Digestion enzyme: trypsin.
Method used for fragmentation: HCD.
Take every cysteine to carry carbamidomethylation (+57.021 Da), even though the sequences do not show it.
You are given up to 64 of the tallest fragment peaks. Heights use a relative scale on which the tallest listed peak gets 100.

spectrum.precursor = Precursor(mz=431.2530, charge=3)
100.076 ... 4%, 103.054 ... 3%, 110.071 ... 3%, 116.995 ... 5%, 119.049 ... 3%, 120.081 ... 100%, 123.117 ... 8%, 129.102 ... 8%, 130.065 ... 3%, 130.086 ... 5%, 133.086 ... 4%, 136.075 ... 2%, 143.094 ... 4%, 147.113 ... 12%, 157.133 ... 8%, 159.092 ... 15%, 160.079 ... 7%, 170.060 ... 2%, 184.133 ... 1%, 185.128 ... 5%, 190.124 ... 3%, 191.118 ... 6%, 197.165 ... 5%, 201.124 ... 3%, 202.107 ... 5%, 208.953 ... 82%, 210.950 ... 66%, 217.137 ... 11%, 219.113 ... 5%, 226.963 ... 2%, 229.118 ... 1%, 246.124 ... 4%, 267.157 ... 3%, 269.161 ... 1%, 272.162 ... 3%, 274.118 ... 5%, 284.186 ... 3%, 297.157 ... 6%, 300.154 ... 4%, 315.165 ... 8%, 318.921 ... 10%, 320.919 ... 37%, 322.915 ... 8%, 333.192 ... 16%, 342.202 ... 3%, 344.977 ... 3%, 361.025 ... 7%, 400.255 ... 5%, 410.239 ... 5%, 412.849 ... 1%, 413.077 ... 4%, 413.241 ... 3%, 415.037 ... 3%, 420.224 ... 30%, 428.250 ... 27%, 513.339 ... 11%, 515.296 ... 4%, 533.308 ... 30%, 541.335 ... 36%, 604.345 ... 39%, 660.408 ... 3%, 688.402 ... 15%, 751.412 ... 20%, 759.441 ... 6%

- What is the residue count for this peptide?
  A total of 11 residues.

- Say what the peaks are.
  120.081: imm F
129.102: y1-H2O
130.086: y1-NH3
147.113: y1
157.133: int. AL-CO
159.092: imm W
185.128: int. AL
191.118: int. FA-CO
201.124: int. LS
219.113: int. FA
229.118: int. DL
246.124: int. SW-CO
267.157: y4++
272.162: int. ALS
274.118: int. SW
297.157: b3-H2O
300.154: int. ADL
315.165: b3
333.192: y2
342.202: int. DLL
400.255: a4
410.239: b4-H2O
413.241: int. ADLL
420.224: y3
428.250: b4
513.339: a5
515.296: y4-H2O
533.308: y4
541.335: b5
604.345: y5
660.408: a6
688.402: b6
751.412: y6
759.441: b7

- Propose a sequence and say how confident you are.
  KADLLFALSWK
Assignment confidence: 0.99
Alternative assignments: -

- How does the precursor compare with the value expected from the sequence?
  The m/z should be 431.2518 in theory, so the error is +2.8 ppm.